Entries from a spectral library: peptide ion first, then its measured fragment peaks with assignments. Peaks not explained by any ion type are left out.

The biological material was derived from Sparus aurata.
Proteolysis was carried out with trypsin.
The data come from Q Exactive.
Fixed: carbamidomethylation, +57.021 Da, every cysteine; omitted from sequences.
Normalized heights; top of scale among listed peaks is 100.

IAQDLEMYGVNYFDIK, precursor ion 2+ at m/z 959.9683
136.076; 54 Imm-Y
185.128; 42 b2
244.093; 80 internal QD
278.111; 24 internal NY
315.129; 100 internal AQD
428.213; 60 b4
799.396; 88 y6
955.486; 83 y8
1118.548; 88 y9
1249.592; 76 y10
1378.630; 47 y11
Probability: 99%

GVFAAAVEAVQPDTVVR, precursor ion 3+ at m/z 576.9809
120.081; 66 Imm-F
129.102; 44 a2
143.118; 10 internal AV-CO
157.097; 7 b2
171.113; 9 internal AV
175.119; 21 y1
214.118; 7 internal AAA
219.112; 8 internal FA
228.134; 7 internal VQ
229.117; 7 internal VE
274.187; 11 y2
300.155; 12 internal AVE
304.164; 8 b3
371.191; 9 internal AAVE
413.205; 8 internal PDTV
474.303; 37 y4
517.278; 8 b6
589.332; 12 y5
686.381; 100 y6
745.387; 10 b8
797.417; 10 y7-NH3
814.441; 26 y7
984.548; 8 y9
Probability: 99%

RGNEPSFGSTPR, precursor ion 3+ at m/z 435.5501
102.055; 15 Imm-E
120.081; 100 Imm-F
175.119; 35 y1
255.145; 9 y2-NH3
272.171; 8 y2
328.173; 9 b3
429.221; 13 a4
457.215; 34 b4
460.250; 11 y4
517.272; 47 y5
613.303; 8 a6
623.288; 18 b6-H2O
641.298; 10 b6
664.338; 10 y6
Probability: 99%